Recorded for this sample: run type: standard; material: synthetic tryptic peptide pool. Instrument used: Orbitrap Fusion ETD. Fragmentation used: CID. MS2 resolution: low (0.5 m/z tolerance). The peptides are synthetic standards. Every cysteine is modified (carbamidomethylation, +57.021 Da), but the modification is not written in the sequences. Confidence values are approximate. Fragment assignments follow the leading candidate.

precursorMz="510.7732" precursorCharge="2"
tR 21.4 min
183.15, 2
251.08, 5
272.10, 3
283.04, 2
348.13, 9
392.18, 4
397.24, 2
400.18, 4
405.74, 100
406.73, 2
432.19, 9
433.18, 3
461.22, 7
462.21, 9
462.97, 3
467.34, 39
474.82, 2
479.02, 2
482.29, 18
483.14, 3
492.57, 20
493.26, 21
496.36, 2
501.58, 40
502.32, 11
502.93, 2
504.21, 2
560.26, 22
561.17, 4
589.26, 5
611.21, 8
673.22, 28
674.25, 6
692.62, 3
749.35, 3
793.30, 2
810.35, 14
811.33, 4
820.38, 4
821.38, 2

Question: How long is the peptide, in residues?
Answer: Residue count: 8.

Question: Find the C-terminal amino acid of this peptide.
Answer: Arginine, written R.

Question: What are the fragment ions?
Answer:
272.10,y2 +PR
432.19,y3 +C
560.26,y4 +Q
673.22,y5 +L
810.35,y6 +H
405.74,y6^2
462.21,y7^2 +L
348.13,b3 +PLH
461.22,b4 +L
589.26,b5 +Q
749.35,b6 +C
501.58,precursor-H2O^2
433.18,y3 13C
561.17,y4 13C
674.25,y5 13C
811.33,y6 13C

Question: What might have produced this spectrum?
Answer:
1. PLHLQCPR, probability 0.99

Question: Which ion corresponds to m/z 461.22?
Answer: At m/z 461.22: b4, corresponding to the first 4 residues (PLHL), charge 1+.